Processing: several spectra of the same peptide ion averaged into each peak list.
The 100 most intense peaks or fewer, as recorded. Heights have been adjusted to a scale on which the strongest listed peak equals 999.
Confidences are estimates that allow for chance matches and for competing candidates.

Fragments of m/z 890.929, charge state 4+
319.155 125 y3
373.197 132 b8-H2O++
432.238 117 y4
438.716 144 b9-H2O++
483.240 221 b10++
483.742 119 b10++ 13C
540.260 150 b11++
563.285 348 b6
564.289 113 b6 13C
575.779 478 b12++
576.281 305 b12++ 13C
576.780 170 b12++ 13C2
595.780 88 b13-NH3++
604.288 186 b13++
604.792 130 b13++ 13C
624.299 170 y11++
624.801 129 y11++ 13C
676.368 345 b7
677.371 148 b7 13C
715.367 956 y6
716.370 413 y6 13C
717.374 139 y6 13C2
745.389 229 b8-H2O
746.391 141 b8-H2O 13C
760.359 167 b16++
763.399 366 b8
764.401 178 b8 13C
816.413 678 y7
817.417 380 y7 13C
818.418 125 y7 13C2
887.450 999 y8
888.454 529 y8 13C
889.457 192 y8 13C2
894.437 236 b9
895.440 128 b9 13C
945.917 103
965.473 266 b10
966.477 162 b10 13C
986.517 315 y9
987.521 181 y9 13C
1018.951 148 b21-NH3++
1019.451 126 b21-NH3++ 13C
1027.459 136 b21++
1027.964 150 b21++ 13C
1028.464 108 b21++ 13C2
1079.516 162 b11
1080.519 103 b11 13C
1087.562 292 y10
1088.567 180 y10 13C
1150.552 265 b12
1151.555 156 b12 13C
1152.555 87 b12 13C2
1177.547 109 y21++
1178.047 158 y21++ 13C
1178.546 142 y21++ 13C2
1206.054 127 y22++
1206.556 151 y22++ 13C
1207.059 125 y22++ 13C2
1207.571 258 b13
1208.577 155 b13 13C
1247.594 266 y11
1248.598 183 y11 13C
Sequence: HTAPGVLSMANAGPNTN[Deamidated]GSQFFIC[Carbamidomethyl]TVATPWLDGK, fairly confident, 85%; HTAPGVLSMANAGPNTNGSQ[Deamidated]FFIC[Carbamidomethyl]TVATPWLDGK, doubtful, 10%; HTAPGVLSMANAGPN[Deamidated]TNGSQFFIC[Carbamidomethyl]TVATPWLDGK, doubtful, 5%
Calculated mass: 3559.6864 Da; Intensity explained: 99%; Backbone bonds with an ion: 18 of 33; Order taken from the database: H1-V6, P14-T16, N17-F21, F22-I23, P29-W30, D32-K34

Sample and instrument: The sample material stems from Zea mays. Ions fragmented via CID.